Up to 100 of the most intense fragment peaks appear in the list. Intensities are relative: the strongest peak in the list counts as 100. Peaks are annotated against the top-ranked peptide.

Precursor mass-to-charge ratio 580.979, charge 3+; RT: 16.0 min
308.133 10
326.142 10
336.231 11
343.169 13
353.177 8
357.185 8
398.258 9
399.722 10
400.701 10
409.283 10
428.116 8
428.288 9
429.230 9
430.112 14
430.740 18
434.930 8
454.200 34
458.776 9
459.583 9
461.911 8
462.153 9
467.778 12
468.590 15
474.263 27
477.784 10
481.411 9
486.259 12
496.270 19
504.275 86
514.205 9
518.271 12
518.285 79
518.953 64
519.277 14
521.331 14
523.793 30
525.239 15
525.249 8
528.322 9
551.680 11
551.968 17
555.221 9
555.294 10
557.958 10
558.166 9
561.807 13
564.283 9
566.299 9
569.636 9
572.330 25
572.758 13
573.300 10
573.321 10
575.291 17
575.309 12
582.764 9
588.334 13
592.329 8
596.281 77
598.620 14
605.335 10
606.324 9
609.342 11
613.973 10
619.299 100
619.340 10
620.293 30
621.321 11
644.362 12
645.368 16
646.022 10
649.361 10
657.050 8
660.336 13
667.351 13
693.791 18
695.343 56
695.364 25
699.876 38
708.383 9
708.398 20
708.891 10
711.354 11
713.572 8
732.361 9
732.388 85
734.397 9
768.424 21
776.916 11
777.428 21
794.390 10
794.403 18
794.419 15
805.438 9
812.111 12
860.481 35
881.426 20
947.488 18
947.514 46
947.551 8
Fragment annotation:
308.133,b3-H2O
326.142,b3
430.740,y7++
454.200,b4
474.263,y8++
486.259,y4-H2O
496.270,b10-H2O++
504.275,y4
518.285,y14+++
523.793,y9++
525.239,b5
551.968,y15+++
561.807,b11++
573.321,y10++
575.309,p-NH3+++
596.281,b6
619.299,y5
619.340,b12++
644.362,y12++
667.351,a7
695.343,b7
699.876,y13-NH3++
708.398,y13++
732.388,y6
768.424,y14-NH3++
776.916,y14++
794.419,b8
860.481,y7
881.426,b9
947.514,y8
Candidates, best first:
- STHQAAVVSKIDSRLE	0.99
Cleavages seen: 12 of 15; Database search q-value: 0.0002; From protein: Caldesmon 1 (Cald1, E9QA15); Residues whose order the peaks leave open: S13-E16

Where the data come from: Source organism: Mus musculus. Experimental condition: material: kidney; extract: endogenous peptide extract. Prep note: protease digestion skipped. The measurements were made on timsTOF HT.